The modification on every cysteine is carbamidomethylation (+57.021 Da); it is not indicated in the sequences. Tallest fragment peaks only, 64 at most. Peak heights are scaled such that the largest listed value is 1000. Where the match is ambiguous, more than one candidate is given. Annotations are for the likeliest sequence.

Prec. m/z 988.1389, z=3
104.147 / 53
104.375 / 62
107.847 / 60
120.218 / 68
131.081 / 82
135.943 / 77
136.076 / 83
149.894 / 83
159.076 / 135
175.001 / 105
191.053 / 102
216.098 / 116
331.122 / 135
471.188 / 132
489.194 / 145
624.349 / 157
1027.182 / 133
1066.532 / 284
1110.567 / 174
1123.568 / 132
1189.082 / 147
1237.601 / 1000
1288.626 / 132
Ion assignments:
a2: 131.08
b2: 159.08
int NT: 216.10
int DNT: 331.12
b5-H2O: 471.19
b5: 489.19
y6: 624.35
y19^2+: 1066.53
y22^2+: 1189.08
y23^2+: 1237.60
Match: SADNTPASSPFAFRPFSLDSNEPTPPGR, 60% / another sequence or form, 40%
Measured neutral mass: 2961.395 Da

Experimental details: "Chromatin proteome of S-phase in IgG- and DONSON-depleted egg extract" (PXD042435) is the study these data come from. Sample from Xenopus laevis. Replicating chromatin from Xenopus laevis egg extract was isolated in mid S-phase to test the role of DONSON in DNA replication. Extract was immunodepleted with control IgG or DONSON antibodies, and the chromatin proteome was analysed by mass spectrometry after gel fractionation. The sample: material: egg extract replicating chromatin; fraction: band 04. Protease used: trypsin. The mass spectrometer was Orbitrap Fusion Lumos.